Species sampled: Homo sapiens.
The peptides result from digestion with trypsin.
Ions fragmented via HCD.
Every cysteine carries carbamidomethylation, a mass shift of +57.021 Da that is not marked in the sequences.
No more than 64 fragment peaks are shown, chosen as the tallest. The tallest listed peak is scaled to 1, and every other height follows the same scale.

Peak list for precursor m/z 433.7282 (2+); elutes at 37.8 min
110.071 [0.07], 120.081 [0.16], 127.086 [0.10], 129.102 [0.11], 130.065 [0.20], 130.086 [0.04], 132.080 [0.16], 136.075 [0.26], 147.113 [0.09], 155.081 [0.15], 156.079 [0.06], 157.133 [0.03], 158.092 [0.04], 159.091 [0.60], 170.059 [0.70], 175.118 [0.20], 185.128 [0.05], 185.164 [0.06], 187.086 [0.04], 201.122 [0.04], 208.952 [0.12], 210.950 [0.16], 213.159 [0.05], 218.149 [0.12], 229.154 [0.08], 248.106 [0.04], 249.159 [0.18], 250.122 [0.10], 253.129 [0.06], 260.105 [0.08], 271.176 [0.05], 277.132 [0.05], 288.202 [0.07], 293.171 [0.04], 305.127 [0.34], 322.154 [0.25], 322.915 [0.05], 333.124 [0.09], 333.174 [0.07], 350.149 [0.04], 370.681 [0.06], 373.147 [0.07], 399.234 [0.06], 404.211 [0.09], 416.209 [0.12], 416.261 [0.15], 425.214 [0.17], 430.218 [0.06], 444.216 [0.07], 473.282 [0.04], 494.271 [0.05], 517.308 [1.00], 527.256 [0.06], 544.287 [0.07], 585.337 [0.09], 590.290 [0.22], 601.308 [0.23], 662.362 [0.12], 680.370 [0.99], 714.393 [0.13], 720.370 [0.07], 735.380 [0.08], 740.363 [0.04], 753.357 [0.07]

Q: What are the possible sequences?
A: WYTQLR (99%)

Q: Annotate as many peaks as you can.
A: 136.075 immonium Y | 158.092 y1-NH3 | 159.091 immonium W | 175.118 y1 | 271.176 y2-NH3 | 288.202 y2 | 322.154 a2 | 350.149 b2 | 399.234 y3-NH3 | 416.261 y3 | 425.214 p-NH3^2+ | 517.308 y4 | 662.362 y5-H2O | 680.370 y5

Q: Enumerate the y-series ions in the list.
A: y1, y2, y3, y4 and y5.

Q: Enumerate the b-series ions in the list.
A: b2.